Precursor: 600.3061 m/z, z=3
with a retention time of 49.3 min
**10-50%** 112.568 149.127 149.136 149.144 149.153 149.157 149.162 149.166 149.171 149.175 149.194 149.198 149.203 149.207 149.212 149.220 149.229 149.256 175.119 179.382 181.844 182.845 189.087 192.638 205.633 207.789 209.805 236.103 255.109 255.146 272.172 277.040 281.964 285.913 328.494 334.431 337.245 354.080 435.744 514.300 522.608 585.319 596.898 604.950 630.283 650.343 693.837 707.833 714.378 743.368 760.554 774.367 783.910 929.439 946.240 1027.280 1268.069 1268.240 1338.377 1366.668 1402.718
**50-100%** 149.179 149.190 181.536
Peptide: SERQELADRAEELPR
Match confidence: 99%
Modified residues: none
Calculated mass: 1797.8969 Da
Error: -0.3 ppm
Explained intensity: 19%
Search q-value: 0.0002
Source protein: Spectrin beta chain (Sptbn4, Q8VIE5)
Organism: Mus musculus
Precursor neutral mass: 1797.896 Da
Matched peaks: 175.119 (y1); 272.172 (y2); 514.300 (y4); 714.378 (y6); 435.744 (y7++); 585.319 (y10++); 630.283 (b5); 743.368 (b6); 929.439 (b8); 707.833 (b12++); 255.146 (y2-NH3); 189.087 (a2)

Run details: Species sampled: Mus musculus. Sample details: strain: Ts65Dn x B6C3F1 offspring; material: cerebral cortex synaptic fraction; extract: Triton-insoluble synaptic fraction. The enzyme used for digestion was trypsin. Note that the instrument was Orbitrap Fusion.